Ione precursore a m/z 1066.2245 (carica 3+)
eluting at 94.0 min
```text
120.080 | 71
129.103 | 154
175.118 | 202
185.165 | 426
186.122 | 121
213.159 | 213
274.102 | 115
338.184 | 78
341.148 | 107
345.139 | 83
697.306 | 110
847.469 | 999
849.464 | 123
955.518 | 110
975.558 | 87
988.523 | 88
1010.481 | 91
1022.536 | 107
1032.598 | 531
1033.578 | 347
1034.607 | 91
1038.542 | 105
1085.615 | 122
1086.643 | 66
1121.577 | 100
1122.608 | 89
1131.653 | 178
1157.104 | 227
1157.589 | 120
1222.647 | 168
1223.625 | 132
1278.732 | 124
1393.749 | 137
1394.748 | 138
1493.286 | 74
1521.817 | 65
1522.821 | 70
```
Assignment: IVSGEAQTVHVTPENLQDFVGKPVFTVER
Match probability: 90%
PTMs: none | Theoretical neutral mass: 3195.6564 Da | Precursor error: -1.5 ppm | Share of listed intensity explained: 68% | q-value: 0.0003 | Protein's organism: Rattus norvegicus | Order not shown by the fragments: I1-V2, S3-H10, P13-L16, P23-E28
Peak labels: imm F = 120.080; y1 = 175.118; a2 = 185.165; GK internal = 186.122; b2 = 213.159; SGE internal = 274.102; TVH internal = 338.184; PEN internal = 341.148; SGEA internal = 345.139; y7 = 847.469; y8 = 975.558; b10 = 1022.536; y9 = 1032.598; y18++ = 1038.542; b11 = 1121.577; y10 = 1131.653; b12 = 1222.647; y11 = 1278.732; y12 = 1393.749; y12 isotope = 1394.748; y13 = 1521.817; y13 isotope = 1522.821

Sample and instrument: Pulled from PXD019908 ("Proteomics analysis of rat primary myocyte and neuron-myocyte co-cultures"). In terms of species, the sample is from Rattus norvegicus. Enzyme: trypsin. For these measurements the instrument was Q Exactive.